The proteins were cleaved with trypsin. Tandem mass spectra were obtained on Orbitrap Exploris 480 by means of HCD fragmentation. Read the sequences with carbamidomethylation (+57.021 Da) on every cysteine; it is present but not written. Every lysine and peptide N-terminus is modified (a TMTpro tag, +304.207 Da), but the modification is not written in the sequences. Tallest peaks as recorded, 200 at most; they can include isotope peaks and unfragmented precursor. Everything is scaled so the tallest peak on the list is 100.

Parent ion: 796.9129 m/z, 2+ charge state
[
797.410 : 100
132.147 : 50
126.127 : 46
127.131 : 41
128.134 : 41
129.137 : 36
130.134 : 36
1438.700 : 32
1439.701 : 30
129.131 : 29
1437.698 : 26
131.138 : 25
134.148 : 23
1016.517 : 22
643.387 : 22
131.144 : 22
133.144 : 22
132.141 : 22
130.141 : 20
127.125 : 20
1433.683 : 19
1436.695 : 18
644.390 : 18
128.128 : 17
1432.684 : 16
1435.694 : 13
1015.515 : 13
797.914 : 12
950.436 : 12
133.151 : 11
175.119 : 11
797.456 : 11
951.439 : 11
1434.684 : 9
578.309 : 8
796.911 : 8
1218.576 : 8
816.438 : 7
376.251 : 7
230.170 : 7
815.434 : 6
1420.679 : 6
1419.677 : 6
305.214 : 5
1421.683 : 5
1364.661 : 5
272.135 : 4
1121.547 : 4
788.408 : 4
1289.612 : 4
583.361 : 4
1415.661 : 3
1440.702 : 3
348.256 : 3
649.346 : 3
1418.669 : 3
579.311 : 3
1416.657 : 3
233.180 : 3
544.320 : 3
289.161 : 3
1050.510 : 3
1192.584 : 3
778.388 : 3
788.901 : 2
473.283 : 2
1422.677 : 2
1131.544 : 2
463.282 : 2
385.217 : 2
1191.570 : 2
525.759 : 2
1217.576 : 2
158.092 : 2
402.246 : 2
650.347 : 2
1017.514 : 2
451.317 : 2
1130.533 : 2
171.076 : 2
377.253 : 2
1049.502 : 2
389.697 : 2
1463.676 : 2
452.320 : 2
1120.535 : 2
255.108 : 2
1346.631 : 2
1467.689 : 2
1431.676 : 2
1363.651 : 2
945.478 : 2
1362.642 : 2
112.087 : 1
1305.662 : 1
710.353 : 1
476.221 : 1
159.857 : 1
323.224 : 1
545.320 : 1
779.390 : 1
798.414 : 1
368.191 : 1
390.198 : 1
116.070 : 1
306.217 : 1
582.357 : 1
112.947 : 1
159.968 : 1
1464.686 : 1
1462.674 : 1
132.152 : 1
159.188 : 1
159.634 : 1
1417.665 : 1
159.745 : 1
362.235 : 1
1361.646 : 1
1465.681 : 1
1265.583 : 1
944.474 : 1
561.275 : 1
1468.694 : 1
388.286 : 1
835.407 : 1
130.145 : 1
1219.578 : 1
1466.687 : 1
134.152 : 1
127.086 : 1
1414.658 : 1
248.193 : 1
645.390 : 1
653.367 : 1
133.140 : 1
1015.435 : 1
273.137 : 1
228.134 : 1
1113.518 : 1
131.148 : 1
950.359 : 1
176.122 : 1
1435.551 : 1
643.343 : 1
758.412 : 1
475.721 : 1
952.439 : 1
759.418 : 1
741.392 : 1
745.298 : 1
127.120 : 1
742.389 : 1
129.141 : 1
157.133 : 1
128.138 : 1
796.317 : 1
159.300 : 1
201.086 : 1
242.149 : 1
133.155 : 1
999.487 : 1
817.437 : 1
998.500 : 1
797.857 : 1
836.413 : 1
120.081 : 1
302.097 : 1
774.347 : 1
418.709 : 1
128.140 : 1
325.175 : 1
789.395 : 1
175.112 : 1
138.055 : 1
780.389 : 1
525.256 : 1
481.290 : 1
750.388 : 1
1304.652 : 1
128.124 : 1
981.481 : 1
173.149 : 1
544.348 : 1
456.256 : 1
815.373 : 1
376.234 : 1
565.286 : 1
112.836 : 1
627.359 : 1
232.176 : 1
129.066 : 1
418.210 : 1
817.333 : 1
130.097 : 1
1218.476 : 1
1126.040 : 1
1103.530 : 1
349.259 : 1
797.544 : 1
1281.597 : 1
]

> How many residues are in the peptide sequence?
Peptide length = 13 residues.

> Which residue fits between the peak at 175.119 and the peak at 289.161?
The residue matching the gap of 114.042 is asparagine (N), residue mass 114.043.

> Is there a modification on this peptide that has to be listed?
No reportable modification.

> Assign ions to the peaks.
  175.119 y1 +R
  289.161 y2 +N
  402.246 y3 +L
  473.283 y4 +A
  544.320 y5 +A
  643.387 y6 +V
  758.412 y7 +D
  815.434 y8 +G
  944.474 y9 +E
  1015.515 y10 +A
  1130.533 y11 +D
  1217.576 y12 +S
  376.251 b1 +A
  463.282 b2 +S
  578.309 b3 +D
  649.346 b4 +A
  778.388 b5 +E
  835.407 b6 +G
  950.436 b7 +D
  1049.502 b8 +V
  1120.535 b9 +A
  1191.570 b10 +A
  1304.652 b11 +L
  158.092 y1-NH3
  272.135 y2-NH3
  385.217 y3-NH3
  456.256 y4-NH3
  741.392 y7-NH3
  1113.518 y11-NH3
  348.256 a1
  750.388 a5
  796.911 parent²⁺
  242.149 internal-VAA
  302.097 internal-EGD
  112.087 Imm-R-NH3
  305.214 cleaved tag
  126.127 reporter ion
  127.120 reporter ion
  127.125 reporter ion
  127.131 reporter ion
  128.124 reporter ion
  128.128 reporter ion
  128.134 reporter ion
  128.138 reporter ion
  128.140 reporter ion
  129.131 reporter ion
  129.137 reporter ion
  129.141 reporter ion
  130.134 reporter ion
  130.141 reporter ion
  130.145 reporter ion
  131.138 reporter ion
  131.144 reporter ion
  131.148 reporter ion
  132.141 reporter ion
  132.147 reporter ion
  132.152 reporter ion
  133.140 reporter ion
  133.144 reporter ion
  133.151 reporter ion
  133.155 reporter ion
  134.148 reporter ion
  134.152 reporter ion
  176.122 y1 isotope
  273.137 y2-NH3 isotope
  306.217 cleaved tag isotope
  349.259 a1 isotope
  377.253 b1 isotope
  545.320 y5 isotope
  579.311 b3 isotope
  644.390 y6 isotope
  645.390 y6 2nd isotope
  650.347 b4 isotope
  742.389 y7-NH3 isotope
  759.418 y7 isotope
  779.390 b5 isotope
  780.389 b5 2nd isotope
  836.413 b6 isotope
  951.439 b7 isotope
  952.439 b7 2nd isotope
  1131.544 y11 isotope

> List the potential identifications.
ASDAEGDVAALNR [firm]

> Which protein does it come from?
Isoform 2 of Tropomyosin alpha-4 chain (TPM4, P67936-2), residues 78 to 90.

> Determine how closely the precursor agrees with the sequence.
Referenced to the computed m/z of 796.9136, the error is -0.9 ppm.